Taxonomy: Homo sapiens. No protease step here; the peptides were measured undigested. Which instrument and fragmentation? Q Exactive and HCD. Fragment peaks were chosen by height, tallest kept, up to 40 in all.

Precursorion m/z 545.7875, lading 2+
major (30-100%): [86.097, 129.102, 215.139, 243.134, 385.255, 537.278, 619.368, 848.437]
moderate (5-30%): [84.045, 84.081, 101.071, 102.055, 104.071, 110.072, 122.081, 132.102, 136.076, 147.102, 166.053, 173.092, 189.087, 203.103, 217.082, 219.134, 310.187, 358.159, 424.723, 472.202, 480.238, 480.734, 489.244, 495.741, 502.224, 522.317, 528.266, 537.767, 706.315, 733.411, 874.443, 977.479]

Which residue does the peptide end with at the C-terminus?
L/I = leucine or isoleucine.

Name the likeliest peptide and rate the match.
IEDNPHPRL (secure)

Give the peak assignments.
84.045,E-H2O immonium
86.097,L/I immonium
102.055,E immonium
110.072,H immonium
132.102,y1
215.139,a2
243.134,b2
310.187,y5++
358.159,b3
385.255,y3
424.723,y7++
472.202,b4
480.238,b8++
480.734,y8-NH3++
489.244,y8++
522.317,y4
537.278,parent-NH3++
619.368,y5
706.315,b6
733.411,y6
848.437,y7
977.479,y8

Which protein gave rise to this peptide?
WD repeat-containing protein 35 (WDR35, Q9P2L0), residues 690 to 698.

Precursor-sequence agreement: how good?
The deviation from the calculated m/z of 545.7856 is +3.4 ppm.

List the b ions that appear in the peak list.
b2, b3, b4, b6 and b8.

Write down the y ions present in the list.
y1, y3, y4, y5, y6, y7 and y8.